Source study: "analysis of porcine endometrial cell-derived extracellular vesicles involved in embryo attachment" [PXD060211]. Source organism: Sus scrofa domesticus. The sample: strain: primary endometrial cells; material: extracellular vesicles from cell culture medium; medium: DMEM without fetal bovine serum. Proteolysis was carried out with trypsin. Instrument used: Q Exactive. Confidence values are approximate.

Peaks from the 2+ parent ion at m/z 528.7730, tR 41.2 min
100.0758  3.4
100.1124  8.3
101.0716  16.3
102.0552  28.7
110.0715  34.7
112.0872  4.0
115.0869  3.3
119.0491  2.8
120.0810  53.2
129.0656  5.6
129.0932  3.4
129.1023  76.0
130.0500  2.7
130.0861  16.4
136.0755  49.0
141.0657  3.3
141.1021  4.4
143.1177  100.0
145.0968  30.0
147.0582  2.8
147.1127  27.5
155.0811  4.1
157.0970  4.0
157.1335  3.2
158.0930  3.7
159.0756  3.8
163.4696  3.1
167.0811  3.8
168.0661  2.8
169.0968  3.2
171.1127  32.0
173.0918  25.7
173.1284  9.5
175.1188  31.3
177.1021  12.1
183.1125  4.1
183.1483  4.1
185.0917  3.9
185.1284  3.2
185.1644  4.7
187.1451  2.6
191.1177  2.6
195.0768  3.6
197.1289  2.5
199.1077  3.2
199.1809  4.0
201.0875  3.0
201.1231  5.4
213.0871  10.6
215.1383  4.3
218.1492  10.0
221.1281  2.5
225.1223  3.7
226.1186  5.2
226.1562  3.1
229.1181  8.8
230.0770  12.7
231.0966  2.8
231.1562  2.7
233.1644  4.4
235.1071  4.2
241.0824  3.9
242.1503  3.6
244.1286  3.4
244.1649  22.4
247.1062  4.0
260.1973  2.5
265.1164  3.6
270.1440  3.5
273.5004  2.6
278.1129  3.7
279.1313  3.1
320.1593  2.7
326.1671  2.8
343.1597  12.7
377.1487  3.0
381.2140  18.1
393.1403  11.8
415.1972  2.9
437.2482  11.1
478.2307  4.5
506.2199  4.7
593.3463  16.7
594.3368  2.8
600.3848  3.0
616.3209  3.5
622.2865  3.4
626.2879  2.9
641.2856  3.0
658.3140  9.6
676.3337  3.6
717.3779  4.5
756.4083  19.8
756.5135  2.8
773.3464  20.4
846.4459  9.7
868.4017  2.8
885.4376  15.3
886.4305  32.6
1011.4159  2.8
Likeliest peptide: AVLDNYYAK (confidence 0.99)
Backbone bonds with an ion: 6 of 8 | From protein: N-acetyllactosaminide alpha-1,3-galactosyltransferase (GGTA1, P50127) | Organism: Sus scrofa | Observed mass: 1055.531 Da | Residues whose order the peaks leave open: A1-V2, N5-Y6
Fragment matches:
mz,ion
129.10,y1-H2O
130.09,y1-NH3
136.08,Imm-Y
143.12,a2
147.11,y1
171.11,b2
201.12,y2-NH3
218.15,y2
343.16,int LDN
381.21,y3
393.14,int DNY
658.31,y5
676.33,b6
773.35,y6
886.43,y7